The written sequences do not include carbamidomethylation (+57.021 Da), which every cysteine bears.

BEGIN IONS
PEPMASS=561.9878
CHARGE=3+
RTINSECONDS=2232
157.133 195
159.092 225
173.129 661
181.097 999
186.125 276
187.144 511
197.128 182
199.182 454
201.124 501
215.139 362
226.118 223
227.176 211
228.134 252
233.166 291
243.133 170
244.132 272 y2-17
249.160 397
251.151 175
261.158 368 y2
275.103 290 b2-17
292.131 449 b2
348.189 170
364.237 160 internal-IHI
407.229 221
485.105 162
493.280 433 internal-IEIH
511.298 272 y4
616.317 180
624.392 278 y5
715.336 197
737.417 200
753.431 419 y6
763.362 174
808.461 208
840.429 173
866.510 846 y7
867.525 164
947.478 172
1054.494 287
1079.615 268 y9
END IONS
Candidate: YQSLINVIEIHINK
Probability correct: 99%
Formula: C77H126N20O22
Calculated monoisotopic mass: 1682.9356 Da
Matched intensity: 33%

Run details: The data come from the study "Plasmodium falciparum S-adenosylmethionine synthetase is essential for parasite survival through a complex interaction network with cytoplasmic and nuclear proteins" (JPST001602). The proteins had been digested by trypsin. Precursors were fragmented using HCD.